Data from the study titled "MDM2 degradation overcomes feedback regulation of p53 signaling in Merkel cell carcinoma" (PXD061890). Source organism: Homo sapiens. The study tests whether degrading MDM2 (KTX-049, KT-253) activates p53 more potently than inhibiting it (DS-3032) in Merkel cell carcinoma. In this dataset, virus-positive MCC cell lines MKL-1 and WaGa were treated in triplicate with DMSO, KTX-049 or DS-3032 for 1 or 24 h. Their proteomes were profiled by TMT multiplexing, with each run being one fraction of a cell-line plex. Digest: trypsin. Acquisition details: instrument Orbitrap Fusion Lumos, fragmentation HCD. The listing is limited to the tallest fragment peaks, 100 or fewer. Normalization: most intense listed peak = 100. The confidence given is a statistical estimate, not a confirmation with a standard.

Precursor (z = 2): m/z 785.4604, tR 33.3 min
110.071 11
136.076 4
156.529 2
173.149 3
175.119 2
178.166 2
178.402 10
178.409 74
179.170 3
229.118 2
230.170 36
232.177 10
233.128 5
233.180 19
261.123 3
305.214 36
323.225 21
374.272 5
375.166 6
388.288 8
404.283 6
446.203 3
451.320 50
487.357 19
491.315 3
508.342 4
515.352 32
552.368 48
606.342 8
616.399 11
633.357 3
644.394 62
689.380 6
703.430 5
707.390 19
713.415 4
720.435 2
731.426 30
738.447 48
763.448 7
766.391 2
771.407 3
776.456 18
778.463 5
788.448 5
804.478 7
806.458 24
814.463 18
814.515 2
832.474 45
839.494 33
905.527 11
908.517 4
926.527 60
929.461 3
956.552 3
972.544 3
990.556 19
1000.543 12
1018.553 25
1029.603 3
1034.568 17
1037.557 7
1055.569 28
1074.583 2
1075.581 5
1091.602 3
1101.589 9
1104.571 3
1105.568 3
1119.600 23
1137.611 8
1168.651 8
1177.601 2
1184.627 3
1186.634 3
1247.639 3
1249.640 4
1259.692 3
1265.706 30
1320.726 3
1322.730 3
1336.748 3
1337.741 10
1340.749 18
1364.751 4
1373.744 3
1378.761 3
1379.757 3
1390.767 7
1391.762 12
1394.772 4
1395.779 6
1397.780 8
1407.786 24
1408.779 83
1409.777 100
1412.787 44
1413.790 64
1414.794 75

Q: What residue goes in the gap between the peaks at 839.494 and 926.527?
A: The observed gap, 87.033, agrees with the residue mass of serine (S), 87.032.

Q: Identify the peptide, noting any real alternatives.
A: [TMTpro]-PLESTWTK[TMTpro], 0.99

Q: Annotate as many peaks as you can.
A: {"305.214": "whole tag", "374.272": "a1", "375.166": "int. STW", "451.320": "y1", "487.357": "a2", "515.352": "b2", "552.368": "y2", "616.399": "a3", "644.394": "b3", "703.430": "a4", "713.415": "b4-H2O", "720.435": "y3-H2O", "731.426": "b4", "738.447": "y3", "776.456": "precursor-H2O²⁺", "804.478": "a5", "814.463": "b5-H2O", "832.474": "b5", "839.494": "y4", "908.517": "y5-H2O", "926.527": "y5", "990.556": "a6", "1000.543": "b6-H2O", "1018.553": "b6", "1037.557": "y6-H2O", "1055.569": "y6", "1091.602": "a7", "1101.589": "b7-H2O", "1119.600": "b7", "1168.651": "y7"}

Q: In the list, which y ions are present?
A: y1, y2, y3, y4, y5, y6 and y7.

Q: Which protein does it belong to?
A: U3 small nucleolar RNA-associated protein 25 homolog (UTP25, Q68CQ4), residues 252 to 259.

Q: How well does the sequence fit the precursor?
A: We calculate m/z 785.4602, so the error is +0.2 ppm.

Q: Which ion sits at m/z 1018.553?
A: The signal at m/z 1018.553 corresponds to b6, namely the first 6 residues (PLESTW), charge 1+.